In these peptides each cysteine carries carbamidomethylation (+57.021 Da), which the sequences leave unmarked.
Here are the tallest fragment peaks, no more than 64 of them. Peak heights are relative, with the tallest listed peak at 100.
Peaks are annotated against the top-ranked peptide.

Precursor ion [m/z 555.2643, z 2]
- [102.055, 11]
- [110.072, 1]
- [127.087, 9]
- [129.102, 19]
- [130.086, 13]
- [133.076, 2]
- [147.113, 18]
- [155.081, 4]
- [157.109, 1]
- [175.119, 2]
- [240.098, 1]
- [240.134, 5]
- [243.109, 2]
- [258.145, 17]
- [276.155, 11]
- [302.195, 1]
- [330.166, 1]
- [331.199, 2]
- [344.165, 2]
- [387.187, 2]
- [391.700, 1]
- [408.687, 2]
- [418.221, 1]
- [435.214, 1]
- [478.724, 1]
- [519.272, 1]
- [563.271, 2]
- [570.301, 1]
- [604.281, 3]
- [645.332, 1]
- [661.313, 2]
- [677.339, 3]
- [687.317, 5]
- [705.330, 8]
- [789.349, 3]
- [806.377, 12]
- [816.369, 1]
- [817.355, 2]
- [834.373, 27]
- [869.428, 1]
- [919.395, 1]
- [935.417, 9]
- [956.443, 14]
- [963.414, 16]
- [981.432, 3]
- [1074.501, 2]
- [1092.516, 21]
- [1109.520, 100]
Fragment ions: E immonium 102.055 | y1-H2O 129.102 | y1-NH3 130.086 | y1 147.113 | y2-H2O 258.145 | y2 276.155 | b6-H2O^2+ 344.165 | y3-H2O 387.187 | b7-H2O^2+ 408.687 | b3 418.221 | y5 563.271 | b5 604.281 | a6 677.339 | b6-H2O 687.317 | b6 705.330 | a7 806.377 | b7-H2O 816.369 | b7 834.373 | y8-H2O 935.417 | b8 963.414 | precursor 1109.520
First choice: RFNEGTEEK (confident, 99%)
Molecular formula: C46H72N14O18 | Calculated monoisotopic mass: 1108.5149 Da | Mass error: -0.8 ppm | Share of listed intensity explained: 76% | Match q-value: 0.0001 | Protein match: ATP synthase subunit alpha (atp5fa1, Q08BA1) | Location: 230-238 | Precursor neutral mass: 1108.514 Da

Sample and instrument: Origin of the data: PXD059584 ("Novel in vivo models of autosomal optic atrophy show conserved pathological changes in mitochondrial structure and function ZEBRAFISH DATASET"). The sample comes from Danio rerio. The study tests how loss of Opa1, the gene behind autosomal optic atrophy, affects mitochondrial proteins in vivo, using zebrafish opa1 crispant larvae. Heads of opa1 crispant and buffer-injected control larvae at about 123 hours post fertilisation were compared by label-free proteomics. Conditions of this sample: material: larval heads. Proteins were proteolysed with trypsin. The instrument in this experiment was Q Exactive. Fragment peaks have been charge-reduced to 1+ wherever their charge could be determined.